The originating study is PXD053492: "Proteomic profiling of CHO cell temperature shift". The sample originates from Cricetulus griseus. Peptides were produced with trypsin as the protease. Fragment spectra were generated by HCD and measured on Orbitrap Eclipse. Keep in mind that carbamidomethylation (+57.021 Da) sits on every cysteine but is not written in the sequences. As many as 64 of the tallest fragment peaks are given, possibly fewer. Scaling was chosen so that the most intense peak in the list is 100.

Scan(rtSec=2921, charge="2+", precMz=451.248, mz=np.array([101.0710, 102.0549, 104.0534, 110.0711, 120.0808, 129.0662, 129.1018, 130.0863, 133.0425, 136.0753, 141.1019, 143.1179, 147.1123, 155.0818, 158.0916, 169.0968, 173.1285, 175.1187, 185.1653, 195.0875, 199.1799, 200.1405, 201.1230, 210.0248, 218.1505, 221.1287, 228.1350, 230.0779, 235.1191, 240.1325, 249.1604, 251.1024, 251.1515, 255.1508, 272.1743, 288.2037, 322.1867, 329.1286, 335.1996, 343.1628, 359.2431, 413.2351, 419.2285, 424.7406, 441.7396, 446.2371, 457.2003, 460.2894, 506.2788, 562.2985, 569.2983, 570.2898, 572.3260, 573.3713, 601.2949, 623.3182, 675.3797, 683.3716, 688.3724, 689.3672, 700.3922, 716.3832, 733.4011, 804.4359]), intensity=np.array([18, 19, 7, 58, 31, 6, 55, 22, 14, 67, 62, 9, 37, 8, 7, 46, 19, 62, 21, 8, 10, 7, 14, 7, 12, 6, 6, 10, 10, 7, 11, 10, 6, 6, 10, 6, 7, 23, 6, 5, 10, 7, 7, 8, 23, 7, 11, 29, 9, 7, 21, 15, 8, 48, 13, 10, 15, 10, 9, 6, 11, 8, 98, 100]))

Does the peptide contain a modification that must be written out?
Negative.

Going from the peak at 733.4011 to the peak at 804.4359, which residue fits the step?
The separation is 71.0348, consistent with alanine (A) at residue mass 71.0371.

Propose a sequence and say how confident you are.
PACLTALR
Confidence in the match: 99%
Competing matches: none in contention

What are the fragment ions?
| m/z | ion |
|---|---|
| 804.4359 | y7 |
| 733.4011 | y6 |
| 175.1187 | y1 |
| 141.1019 | a2 |
| 573.3713 | y5 |
| 169.0968 | b2 |
| 460.2894 | y4 |
| 329.1286 | b3 |
| 133.0425 | imm(C(cam)) |
| 359.2431 | y3 |
| 716.3832 | y6-NH3 |
| 158.0916 | y1-NH3 |
| 288.2037 | y2 |

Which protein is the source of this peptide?
Deoxyhypusine hydroxylase (DOHH, G3HSJ6), residues 315 to 322 (shared; other genes: 1).

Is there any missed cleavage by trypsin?
There are none.